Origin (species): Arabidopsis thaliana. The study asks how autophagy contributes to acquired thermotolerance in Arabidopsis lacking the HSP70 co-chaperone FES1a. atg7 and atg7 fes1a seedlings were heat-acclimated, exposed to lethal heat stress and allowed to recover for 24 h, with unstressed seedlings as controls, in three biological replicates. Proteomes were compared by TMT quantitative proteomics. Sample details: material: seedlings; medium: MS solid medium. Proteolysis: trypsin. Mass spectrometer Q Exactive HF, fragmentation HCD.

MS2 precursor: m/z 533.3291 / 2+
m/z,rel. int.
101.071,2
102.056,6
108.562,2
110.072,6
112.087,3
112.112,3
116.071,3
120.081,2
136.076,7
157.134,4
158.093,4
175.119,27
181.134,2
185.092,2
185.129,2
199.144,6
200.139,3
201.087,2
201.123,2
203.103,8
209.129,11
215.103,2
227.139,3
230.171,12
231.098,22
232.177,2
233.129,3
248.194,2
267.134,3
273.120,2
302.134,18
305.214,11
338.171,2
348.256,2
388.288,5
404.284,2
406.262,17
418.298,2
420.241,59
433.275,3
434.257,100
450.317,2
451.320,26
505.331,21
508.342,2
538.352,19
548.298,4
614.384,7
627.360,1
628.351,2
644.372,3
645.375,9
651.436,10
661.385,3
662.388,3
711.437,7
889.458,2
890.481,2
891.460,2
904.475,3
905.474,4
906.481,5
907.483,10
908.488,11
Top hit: TEAILSK(tmtpro) (high)
Formula: C41[13C]7H85N9[15N]2O15 | Calculated monoisotopic mass: 1064.6402 Da | Matched intensity: 23% | Precursor neutral mass: 1064.644 Da | Stretches of unproven order: T1-E2
Labelled peaks:
imm E: 102.056
a2: 203.103
b2: 231.098
b3: 302.134
tag ion: 305.214
y1: 451.320
y2: 538.352
y3: 651.436